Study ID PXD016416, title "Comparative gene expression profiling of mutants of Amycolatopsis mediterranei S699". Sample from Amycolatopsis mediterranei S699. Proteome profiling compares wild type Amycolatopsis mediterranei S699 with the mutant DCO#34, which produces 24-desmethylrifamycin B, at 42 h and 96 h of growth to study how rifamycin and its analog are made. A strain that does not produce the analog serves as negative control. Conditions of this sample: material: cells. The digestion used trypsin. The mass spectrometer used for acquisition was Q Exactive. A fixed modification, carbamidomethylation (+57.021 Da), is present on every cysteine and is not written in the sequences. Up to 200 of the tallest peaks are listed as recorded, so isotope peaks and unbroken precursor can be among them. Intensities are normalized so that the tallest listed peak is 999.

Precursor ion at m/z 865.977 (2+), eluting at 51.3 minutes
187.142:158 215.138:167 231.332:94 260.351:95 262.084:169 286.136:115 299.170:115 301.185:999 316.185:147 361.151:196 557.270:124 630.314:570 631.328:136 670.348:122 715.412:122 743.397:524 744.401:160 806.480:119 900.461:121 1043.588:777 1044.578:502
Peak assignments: {"301.185": "y3", "1043.588": "y10", "215.138": "b2", "316.185": "b3", "557.270": "b5-H2O", "670.348": "b6-H2O", "187.142": "a2", "262.084": "internal TC", "299.170": "internal LNA", "361.151": "internal TCV"}
Best candidate: TLTCVLPAYLNAIPGK - 90%
Modifications: only the fixed ones; Formula: C79H131N19O22S; Protein match: Protein translocase subunit SecA (secA, A0A9R0UD92); Residues: 106-121; Taxon: Amycolatopsis mediterranei; Measured neutral mass: 1729.939 Da; Order not fixed by the main ion series: T1-L2, C4-L6, P7-I13, P14-K16